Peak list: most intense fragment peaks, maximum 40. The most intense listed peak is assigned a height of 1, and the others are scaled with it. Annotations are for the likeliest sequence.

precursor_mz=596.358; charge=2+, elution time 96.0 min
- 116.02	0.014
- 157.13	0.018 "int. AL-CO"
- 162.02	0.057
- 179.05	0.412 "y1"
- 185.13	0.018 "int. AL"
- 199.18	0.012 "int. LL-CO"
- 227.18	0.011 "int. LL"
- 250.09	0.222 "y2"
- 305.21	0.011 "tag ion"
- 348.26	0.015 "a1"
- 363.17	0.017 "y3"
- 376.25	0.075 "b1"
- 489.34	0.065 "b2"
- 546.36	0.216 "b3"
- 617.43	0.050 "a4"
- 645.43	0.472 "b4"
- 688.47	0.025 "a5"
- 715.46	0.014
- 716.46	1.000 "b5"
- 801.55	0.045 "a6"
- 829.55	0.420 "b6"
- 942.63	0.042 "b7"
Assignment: [+304.2071]-ALGVALLAC[+57.0215]
Certainty: almost certain, 99%
PTMs: a TMTpro tag on the N-terminus and carbamidomethylation on C9 | Theoretical neutral mass: 1190.7018 Da | Share of listed intensity explained: 97% | Cleavages seen: 8 of 8 | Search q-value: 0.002 | Taxon: Rattus norvegicus | Stretches of unproven order: none

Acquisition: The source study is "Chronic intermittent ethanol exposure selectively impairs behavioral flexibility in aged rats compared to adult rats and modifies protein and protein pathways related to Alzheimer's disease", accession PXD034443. Organism(s): Rattus norvegicus. Sample details: material: hippocampus; time: aged (70 weeks old at start); tmt mix: ethanol gavage and water gavage rats; fraction: 15. enzyme=trypsin. Measurements were performed with Q Exactive HF as the instrument.